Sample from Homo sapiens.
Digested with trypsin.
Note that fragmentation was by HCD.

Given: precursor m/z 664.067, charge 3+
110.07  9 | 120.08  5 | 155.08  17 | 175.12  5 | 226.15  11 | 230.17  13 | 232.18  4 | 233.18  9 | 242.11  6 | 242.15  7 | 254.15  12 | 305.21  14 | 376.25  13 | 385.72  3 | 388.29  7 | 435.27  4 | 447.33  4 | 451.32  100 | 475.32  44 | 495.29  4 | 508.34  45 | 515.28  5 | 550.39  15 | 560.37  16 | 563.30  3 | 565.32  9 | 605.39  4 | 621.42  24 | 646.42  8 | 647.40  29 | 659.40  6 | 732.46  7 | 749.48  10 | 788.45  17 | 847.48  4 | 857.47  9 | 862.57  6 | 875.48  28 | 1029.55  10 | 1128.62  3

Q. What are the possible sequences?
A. (tmtpro)-AVPSESPGVLQLGK(tmtpro) (confidence 99%)

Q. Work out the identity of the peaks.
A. 451.32 -> y1, 508.34 -> y2, 621.42 -> y3, 749.48 -> y4, 862.57 -> y5, 376.25 -> b1, 475.32 -> b2, 659.40 -> b4, 788.45 -> b5, 875.48 -> b6, 1029.55 -> b8, 1128.62 -> b9, 732.46 -> y4-NH3, 857.47 -> b6-H2O, 447.33 -> a2, 847.48 -> a6, 155.08 -> int. PG, 242.11 -> int. SPG, 242.15 -> int. LQ, 254.15 -> int. PGV, 495.29 -> int. PGVLQ, 305.21 -> cleaved tag

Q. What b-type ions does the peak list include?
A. b1, b2, b4, b5, b6, b8 and b9.